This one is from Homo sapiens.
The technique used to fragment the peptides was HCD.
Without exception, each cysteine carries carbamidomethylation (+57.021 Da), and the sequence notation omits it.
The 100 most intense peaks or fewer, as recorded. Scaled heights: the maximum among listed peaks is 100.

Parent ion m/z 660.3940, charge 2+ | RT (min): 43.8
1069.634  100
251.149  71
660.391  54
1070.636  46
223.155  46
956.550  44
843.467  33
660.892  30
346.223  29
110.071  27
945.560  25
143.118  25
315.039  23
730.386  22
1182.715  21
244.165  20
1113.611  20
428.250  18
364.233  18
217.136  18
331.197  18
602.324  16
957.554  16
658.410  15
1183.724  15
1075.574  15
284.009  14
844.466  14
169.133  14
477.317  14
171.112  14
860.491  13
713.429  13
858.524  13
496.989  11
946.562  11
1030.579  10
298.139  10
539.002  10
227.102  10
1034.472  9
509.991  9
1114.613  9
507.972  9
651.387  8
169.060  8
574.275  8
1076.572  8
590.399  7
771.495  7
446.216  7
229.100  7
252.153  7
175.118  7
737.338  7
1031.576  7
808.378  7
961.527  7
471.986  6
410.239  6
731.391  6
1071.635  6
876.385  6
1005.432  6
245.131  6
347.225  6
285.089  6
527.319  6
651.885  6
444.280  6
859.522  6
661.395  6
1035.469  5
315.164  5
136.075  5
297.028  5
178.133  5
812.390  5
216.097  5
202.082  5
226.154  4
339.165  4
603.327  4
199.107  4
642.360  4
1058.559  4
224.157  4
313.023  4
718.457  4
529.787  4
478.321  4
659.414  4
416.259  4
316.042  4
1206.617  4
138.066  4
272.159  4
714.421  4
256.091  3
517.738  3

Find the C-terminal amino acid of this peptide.
R (arginine).

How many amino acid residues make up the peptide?
Peptide length = 11 residues.

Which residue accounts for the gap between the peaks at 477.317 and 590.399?
A difference of 113.082 is observed; it matches leucine or isoleucine (L/I), residue mass 113.084.

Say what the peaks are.
y9+ 1069.634
b2+ 251.149
precursor++ 660.391
y9+ iso1 1070.636
a2+ 223.155
y8+ 956.550
y7+ 843.467
precursor++ iso1 660.892
b3-H2O+ 346.223
imm(H) 110.071
y6+ 730.386
y10+ 1182.715
b3+ 364.233
y5+ 602.324
y8+ iso1 957.554
y10+ iso1 1183.724
y7+ iso1 844.466
b4+ 477.317
precursor-H2O++ 651.387
b5+ 590.399
b2+ iso1 252.153
y1+ 175.118
y6+ iso1 731.391
y9+ iso2 1071.635
b3-H2O+ iso1 347.225
precursor-H2O++ iso1 651.885
precursor++ iso2 661.395
y5+ iso1 603.327
a2+ iso1 224.157
b6+ 718.457
b4+ iso1 478.321
y3+ 416.259

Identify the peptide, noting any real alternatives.
HLLLLQGEQLR
Est. probability: 99%
Alternative assignments: none close

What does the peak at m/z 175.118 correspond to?
m/z 175.118 represents y1+, namely the last residue (R), charge 1+.

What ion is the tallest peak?
The m/z 1069.634 peak is y9+, meaning the last 9 residues (LLLQGEQLR), charge 1+.

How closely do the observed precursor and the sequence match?
We calculate m/z 660.3933, so the error is +1.0 ppm.

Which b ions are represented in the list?
b2, b3, b4, b5 and b6.